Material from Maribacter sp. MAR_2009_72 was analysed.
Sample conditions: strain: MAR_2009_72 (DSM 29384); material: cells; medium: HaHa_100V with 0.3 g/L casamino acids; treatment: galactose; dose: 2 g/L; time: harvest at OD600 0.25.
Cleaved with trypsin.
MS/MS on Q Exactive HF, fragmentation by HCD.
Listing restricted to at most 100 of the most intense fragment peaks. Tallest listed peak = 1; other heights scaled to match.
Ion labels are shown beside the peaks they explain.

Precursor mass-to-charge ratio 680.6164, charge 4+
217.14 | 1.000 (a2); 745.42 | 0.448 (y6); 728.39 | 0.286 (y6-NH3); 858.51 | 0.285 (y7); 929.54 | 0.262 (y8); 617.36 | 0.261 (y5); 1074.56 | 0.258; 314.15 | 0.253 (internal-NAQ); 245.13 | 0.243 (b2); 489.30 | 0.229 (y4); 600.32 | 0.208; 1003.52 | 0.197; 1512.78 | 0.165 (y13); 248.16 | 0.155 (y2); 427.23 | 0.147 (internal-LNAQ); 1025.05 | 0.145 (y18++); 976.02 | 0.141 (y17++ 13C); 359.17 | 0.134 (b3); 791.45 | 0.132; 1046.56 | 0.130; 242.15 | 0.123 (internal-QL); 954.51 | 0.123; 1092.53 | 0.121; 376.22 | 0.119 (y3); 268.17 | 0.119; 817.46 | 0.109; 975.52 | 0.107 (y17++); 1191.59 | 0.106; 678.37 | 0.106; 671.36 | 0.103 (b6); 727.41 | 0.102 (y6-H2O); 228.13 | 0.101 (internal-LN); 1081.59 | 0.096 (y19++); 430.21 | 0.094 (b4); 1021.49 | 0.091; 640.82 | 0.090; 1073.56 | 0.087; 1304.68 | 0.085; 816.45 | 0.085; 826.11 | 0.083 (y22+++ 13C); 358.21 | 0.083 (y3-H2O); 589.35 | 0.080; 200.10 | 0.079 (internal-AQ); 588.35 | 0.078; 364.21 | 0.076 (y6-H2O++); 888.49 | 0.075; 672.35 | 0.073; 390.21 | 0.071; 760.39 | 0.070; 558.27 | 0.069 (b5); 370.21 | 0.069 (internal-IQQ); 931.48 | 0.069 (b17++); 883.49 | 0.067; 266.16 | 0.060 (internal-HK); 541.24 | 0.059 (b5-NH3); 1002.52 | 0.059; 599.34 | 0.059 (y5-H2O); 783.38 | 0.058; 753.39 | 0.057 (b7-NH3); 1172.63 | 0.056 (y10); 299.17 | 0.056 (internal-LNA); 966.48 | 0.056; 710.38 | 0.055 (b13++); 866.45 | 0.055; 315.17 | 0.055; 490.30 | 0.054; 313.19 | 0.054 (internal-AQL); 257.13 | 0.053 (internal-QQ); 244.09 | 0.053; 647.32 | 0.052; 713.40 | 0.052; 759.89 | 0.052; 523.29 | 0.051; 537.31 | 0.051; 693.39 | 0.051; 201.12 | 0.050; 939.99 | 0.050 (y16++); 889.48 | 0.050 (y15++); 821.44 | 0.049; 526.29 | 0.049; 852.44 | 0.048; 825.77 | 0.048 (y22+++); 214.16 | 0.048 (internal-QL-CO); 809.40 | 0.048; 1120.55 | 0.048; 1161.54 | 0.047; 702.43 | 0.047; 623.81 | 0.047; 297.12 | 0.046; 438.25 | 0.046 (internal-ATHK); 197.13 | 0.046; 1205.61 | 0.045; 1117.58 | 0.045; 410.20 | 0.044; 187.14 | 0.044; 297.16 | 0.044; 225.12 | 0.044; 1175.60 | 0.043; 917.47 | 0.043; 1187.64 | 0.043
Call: MLNAQLVATHKPDQGWAIQQLQTK
Match probability: 0.99
Formula: C120H195N35O35S | Precursor error: +3.3 ppm | Share of listed intensity explained: 60% | Bonds covered: 18 of 23 | Neutral mass: 2718.436 Da | Residues the ladder does not order: M1-L2, H10-K11, P12-D13, G15-W16, T23-K24
Likely also present: AGDYYLTITESK, charge 2, m/z 680.83; its peaks: b3 244.09, y6 678.37, y7 791.45, y8 954.51, y9 1117.58